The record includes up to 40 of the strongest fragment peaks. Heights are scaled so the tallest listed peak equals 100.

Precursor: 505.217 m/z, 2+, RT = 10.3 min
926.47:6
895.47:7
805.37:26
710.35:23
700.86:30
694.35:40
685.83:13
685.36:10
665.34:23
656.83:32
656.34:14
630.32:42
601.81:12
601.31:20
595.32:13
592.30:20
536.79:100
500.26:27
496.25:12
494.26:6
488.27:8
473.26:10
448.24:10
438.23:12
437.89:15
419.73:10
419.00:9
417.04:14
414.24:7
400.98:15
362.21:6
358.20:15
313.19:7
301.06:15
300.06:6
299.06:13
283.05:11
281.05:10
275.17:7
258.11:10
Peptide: GM(+15.99)SDEDLAR
Assignment confidence: 60%
Alternatives: n/a
Assigned peaks: y7+ 805.37

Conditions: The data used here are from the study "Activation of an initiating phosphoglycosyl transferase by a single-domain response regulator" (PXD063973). Species: Myxococcus xanthus DK 1622. Conditions of this sample: strain: DK1622 background; material: cells. Protein digestion was performed with trypsin. Tandem mass spectra were obtained on Orbitrap Exploris 480 by means of HCD fragmentation.